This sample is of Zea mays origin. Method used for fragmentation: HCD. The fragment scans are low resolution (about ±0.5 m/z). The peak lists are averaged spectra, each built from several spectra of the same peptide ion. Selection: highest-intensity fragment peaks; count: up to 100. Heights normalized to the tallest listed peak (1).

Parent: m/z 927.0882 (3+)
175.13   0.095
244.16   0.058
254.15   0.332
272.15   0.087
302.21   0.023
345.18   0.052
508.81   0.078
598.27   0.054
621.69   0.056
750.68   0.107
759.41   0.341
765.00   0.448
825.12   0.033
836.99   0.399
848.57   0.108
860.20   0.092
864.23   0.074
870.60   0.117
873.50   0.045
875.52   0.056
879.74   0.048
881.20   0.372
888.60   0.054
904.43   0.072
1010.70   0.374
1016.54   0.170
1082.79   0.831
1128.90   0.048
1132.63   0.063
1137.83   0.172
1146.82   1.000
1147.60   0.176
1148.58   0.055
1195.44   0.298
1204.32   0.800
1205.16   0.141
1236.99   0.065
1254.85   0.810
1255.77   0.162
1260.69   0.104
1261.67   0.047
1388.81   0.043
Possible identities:
- ATVTDGAGSSGDKDEKEDEKEETAGPR [99%]
Modified residues: none
Calculated monoisotopic mass: 2778.2428 Da
Intensity explained: 84%
Bond coverage: 12 of 26
Assigned peaks:
- y1, 175.13
- y7, 759.41
- y9, 1016.54
- y9++, 508.81
- y11, 1260.69
- y12, 1388.81
- y15++, 881.20
- y18++, 1010.70
- y20++, 1082.79
- y22++, 1146.82
- y22+++, 765.00
- y23++, 1204.32
- b11, 904.43
- b17++, 825.12
- y8-NH3, 870.60
- y22-H2O++, 1137.83
- b7-H2O, 598.27
- b18-H2O++, 873.50
- a3, 244.16
- a4, 345.18
- y2-H2O or b3-H2O, 254.15
- b3 or y2, 272.15
- y24+++ or b25+++, 836.99
- y23-H2O++ or y23-NH3++, 1195.44
- y24++ or b25++, 1254.85
- y11 isotope, 1261.67